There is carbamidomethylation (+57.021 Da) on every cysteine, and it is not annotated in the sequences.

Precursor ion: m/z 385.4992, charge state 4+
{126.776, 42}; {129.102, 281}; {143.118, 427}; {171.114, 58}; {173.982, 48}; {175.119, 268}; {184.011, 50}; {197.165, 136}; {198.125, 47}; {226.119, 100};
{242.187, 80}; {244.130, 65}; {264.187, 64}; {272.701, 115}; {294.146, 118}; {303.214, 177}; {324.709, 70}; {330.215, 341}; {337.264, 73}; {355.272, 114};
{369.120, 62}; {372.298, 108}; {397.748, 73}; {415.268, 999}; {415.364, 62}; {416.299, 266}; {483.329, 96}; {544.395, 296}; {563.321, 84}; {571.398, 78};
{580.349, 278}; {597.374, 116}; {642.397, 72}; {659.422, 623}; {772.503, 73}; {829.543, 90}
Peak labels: y1 +R 175.12 | y2 +K 303.21 | y3 +I 416.30 | y4 +K 544.40 | y4^2 272.70 | y5 +D 659.42 | y5^2 330.22 | y6 +I 772.50 | y7^2 +G 415.27 | b2 +KL 242.19 | b3 +L 355.27 | b4 +Q 483.33 | b5 +N 597.37 | y4-NH3^2 264.19 | y5-NH3 642.40 | b3-H2O 337.26 | b5-NH3 580.35 | internal IG-CO 143.12 | internal IG 171.11 | internal DK 244.13
Proposed sequence: KLLQNIGIDKIKR
Assignment confidence: 0.99
Mods: none; Mass error: +0.6 ppm; Share of listed intensity explained: 76%; Bonds covered: 11 of 12; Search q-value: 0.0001; Protein match: Zinc transporter ZIP6 (SLC39A6, Q13433); Protein positions: 77-89; Taxon: Homo sapiens; Neutral mass: 1537.968 Da

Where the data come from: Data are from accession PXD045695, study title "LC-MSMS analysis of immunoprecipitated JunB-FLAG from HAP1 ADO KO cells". Organism of origin: Homo sapiens. Conditions of this sample: strain: HAP1; material: cells; genotype: ADO knockout, transfected with JUNB-FLAG plasmid; health: chronic myelogenous leukemia derived cell line; treatment: non-targeting control siRNA; dose: 25 nM siRNA; medium: IMDM; extract: JUNB-FLAG immunoprecipitation (Flag-Trap), Arg-C digest. How were the spectra acquired? On Orbitrap Eclipse, using HCD.